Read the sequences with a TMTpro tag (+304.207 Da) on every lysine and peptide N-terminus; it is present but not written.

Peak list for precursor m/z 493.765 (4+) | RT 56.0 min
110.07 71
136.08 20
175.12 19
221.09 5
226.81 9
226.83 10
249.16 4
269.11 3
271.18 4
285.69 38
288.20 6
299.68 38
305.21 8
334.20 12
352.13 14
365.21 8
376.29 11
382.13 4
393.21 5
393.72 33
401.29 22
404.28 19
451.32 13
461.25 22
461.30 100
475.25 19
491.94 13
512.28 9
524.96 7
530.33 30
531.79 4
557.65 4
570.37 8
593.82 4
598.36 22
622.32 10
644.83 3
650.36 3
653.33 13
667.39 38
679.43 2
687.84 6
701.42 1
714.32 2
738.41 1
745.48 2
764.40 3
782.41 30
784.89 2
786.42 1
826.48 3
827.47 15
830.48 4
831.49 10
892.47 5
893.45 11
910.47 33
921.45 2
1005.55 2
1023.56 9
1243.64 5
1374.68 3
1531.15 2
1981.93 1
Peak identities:
175.12,y1
288.20,y2
401.29,y3
530.33,y4
667.39,y5
334.20,y5^2+
782.41,y6
910.47,y7
1023.56,y8
512.28,y8^2+
593.82,y9^2+
1243.64,y10
622.32,y10^2+
1374.68,y11
687.84,y11^2+
784.89,y13^2+
404.28,b1
461.30,b2
598.36,b3
299.68,b3^2+
365.21,b4^2+
786.42,b5
393.72,b5^2+
475.25,b6^2+
531.79,b7^2+
653.33,b9^2+
271.18,y2-NH3
650.36,y5-NH3
764.40,y6-H2O
892.47,y7-H2O
893.45,y7-NH3
1005.55,y8-H2O
376.29,a1
570.37,a3
221.09,internal GY
269.11,internal HM
352.13,internal MGY
382.13,internal DHE
110.07,immonium H
136.08,immonium Y
305.21,intact tag
Match: VGHMGYIQDHELIR
Confidence in the match: 0.99
Backbone bonds with an ion: 13 of 13; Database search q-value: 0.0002; Neutral mass: 1971.031 Da

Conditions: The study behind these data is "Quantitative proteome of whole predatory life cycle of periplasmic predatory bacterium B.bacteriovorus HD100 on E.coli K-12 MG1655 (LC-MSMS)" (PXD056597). The sample was sourced from Bdellovibrio bacteriovorus HD100. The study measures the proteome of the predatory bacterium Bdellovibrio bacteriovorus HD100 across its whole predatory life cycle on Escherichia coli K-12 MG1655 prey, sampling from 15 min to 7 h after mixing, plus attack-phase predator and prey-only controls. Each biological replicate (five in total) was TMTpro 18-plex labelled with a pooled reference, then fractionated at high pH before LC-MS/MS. Recorded for this sample: strain: HD100 and K-12 MG1655; material: cell pellet; genotype: wild type; medium: Ca/HEPES buffer. The protease used was trypsin. Note that the instrument was Orbitrap Fusion Lumos.